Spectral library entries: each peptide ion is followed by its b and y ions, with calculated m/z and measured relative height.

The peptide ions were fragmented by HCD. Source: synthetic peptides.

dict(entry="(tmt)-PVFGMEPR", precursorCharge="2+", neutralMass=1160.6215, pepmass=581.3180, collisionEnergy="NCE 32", ions=[(175.119, 10.0, "y1"), (272.172, 100.0, "y2"), (426.291, 6.0, "b2"), (573.360, 6.0, "b3"), (589.276, 3.0, "y5"), (630.381, 4.0, "b4"), (736.345, 3.0, "y6"), (761.422, 8.0, "b5"), (835.413, 1.0, "y7"), (890.464, 50.0, "b6"), (987.517, 2.0, "b7")])

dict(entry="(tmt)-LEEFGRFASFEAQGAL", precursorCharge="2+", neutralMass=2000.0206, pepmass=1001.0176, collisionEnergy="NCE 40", ions=[(132.102, 55.0, "y1"), (203.139, 22.0, "y2"), (260.160, 5.0, "y3"), (343.254, 98.0, "b1"), (472.297, 86.0, "b2"), (590.322, 9.0, "b8++"), (601.339, 98.0, "b3"), (633.838, 26.0, "b9++"), (707.372, 22.0, "b10++"), (748.408, 49.0, "b4"), (771.893, 100.0, "b11++"), (805.429, 29.0, "b5"), (807.412, 28.0, "b12++"), (871.441, 28.0, "b13++"), (899.952, 20.0, "b14++"), (935.470, 4.0, "b15++"), (961.530, 7.0, "b6"), (1179.636, 4.0, "b8"), (1253.627, 9.0, "y12"), (1400.696, 12.0, "y13"), (1413.736, 6.0, "b10"), (1529.738, 9.0, "y14"), (1542.779, 15.0, "b11"), (1613.816, 8.0, "b12"), (1658.781, 8.0, "y15")])

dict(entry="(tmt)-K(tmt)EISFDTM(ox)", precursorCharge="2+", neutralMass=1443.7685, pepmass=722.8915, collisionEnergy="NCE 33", ions=[(166.053, 10.0, "y1"), (267.101, 9.0, "y2"), (382.128, 2.0, "y3"), (458.797, 10.0, "b4++"), (529.196, 1.0, "y4"), (532.331, 8.0, "b5++"), (587.428, 3.0, "b1"), (589.845, 100.0, "b6++"), (640.369, 21.0, "b7++"), (716.471, 5.0, "b2"), (829.555, 4.0, "b3"), (916.587, 3.0, "b4"), (1063.655, 2.0, "b5"), (1178.682, 7.0, "b6"), (1279.730, 2.0, "b7")])

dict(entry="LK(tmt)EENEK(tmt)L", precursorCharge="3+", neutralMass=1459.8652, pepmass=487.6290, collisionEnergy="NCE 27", ions=[(132.102, 15.0, "y1"), (236.178, 10.0, "b2++"), (300.700, 27.0, "b3++"), (365.221, 23.0, "b4++"), (366.726, 12.0, "y4++"), (422.242, 19.0, "b5++"), (471.349, 76.0, "b2"), (486.764, 27.0, "b6++"), (489.360, 100.0, "y2"), (600.392, 55.0, "b3"), (618.402, 40.0, "y3"), (665.393, 10.0, "b7++"), (674.398, 16.0, "y7++"), (729.434, 25.0, "b4"), (732.445, 62.0, "y4")])

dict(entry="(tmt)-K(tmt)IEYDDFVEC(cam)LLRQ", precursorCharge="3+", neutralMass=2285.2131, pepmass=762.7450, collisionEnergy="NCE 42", ions=[(147.076, 7.0, "y1"), (294.218, 17.0, "b1++"), (303.178, 6.0, "y2"), (350.760, 8.0, "b2++"), (415.281, 30.0, "b3++"), (416.262, 5.0, "y3"), (496.813, 4.0, "b4++"), (529.346, 4.0, "y4"), (554.326, 26.0, "b5++"), (587.428, 8.0, "b1"), (611.840, 100.0, "b6++"), (685.374, 36.0, "b7++"), (689.376, 16.0, "y5"), (700.512, 1.0, "b2"), (734.908, 15.0, "b8++"), (799.429, 15.0, "b9++"), (818.419, 13.0, "y6"), (829.555, 3.0, "b3"), (879.445, 3.0, "b10++"), (917.487, 6.0, "y7"), (1064.556, 17.0, "y8"), (1107.645, 2.0, "b5"), (1179.583, 7.0, "y9"), (1222.672, 6.0, "b6"), (1294.610, 3.0, "y10"), (1369.740, 2.0, "b7"), (1457.673, 2.0, "y11"), (1586.716, 1.0, "y12"), (1699.800, 2.0, "y13")])

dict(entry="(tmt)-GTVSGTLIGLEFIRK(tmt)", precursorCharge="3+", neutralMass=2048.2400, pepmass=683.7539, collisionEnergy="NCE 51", ions=[(287.192, 46.0, "b1"), (376.276, 93.0, "y1"), (388.239, 89.0, "b2"), (396.768, 7.0, "y4++"), (487.308, 61.0, "b3"), (532.377, 6.0, "y2"), (546.342, 11.0, "y7++"), (574.340, 53.0, "b4"), (631.361, 72.0, "b5"), (645.461, 6.0, "y3"), (732.409, 100.0, "b6"), (792.529, 12.0, "y4"), (845.493, 44.0, "b7"), (921.572, 5.0, "y5"), (958.577, 10.0, "b8"), (1015.599, 12.0, "b9"), (1091.677, 17.0, "y7"), (1204.761, 8.0, "y8"), (1475.915, 5.0, "y11"), (1562.947, 5.0, "y12")])

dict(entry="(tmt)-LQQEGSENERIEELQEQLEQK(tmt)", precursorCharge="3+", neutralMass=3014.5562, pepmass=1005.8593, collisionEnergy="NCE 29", ions=[(343.254, 100.0, "b1"), (376.276, 100.0, "y1"), (471.313, 66.7, "b2"), (504.334, 100.0, "y2"), (599.371, 33.3, "b3"), (633.377, 66.7, "y3"), (728.414, 66.7, "b4"), (746.461, 66.7, "y4"), (821.915, 33.3, "b12++"), (874.520, 66.7, "y5"), (1001.510, 66.7, "b7"), (1003.562, 33.3, "y6"), (1008.034, 33.3, "y14++"), (1135.559, 33.3, "b17++"), (1144.582, 33.3, "y17++"), (1256.622, 33.3, "b19++")])